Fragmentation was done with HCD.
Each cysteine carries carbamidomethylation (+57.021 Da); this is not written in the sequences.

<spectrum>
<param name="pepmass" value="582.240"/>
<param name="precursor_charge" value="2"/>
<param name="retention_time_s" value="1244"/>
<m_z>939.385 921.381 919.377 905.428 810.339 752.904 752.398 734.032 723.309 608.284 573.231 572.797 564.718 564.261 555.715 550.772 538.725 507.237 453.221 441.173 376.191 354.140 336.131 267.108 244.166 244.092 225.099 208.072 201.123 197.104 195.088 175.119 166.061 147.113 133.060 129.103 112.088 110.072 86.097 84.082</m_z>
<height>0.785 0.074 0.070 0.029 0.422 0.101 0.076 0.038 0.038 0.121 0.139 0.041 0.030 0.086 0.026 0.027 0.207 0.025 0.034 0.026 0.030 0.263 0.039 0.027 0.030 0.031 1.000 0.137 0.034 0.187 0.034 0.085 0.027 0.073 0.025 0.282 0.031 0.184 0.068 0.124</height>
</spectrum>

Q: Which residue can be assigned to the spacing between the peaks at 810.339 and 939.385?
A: Measured gap 129.046 versus residue mass 129.043: a match to glutamate (E).

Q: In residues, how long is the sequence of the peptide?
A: Residue count: 10.

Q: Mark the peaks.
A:
| m/z | ion |
|---|---|
| 175.119 | y1 +R |
| 376.191 | y3 +SN |
| 507.237 | y4 +M |
| 608.284 | y5 +T |
| 723.309 | y6 +D |
| 810.339 | y7 +S |
| 939.385 | y8 +E |
| 538.725 | y9²⁺ +H |
| 225.099 | b2 +SH |
| 354.140 | b3 +E |
| 441.173 | b4 +S |
| 921.381 | y8-H2O |
| 336.131 | b3-H2O |
| 197.104 | a2 |
| 573.231 | precursor-H2O²⁺ |
| 267.108 | internal HE |
| 110.072 | H immonium |
| 112.088 | R-NH3 immonium |

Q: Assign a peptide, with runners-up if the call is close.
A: SHESDTMSNR
Posterior probability: 99%
Not ruled out: none

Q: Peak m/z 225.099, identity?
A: mz=225.099; ion=b2; description=the first 2 residues (SH), charge 1+

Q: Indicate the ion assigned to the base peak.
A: You are looking at b2 at m/z 225.099, which corresponds to the first 2 residues (SH), charge 1+.

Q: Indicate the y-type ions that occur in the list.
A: y1, y3, y4, y5, y6, y7, y8 and y9.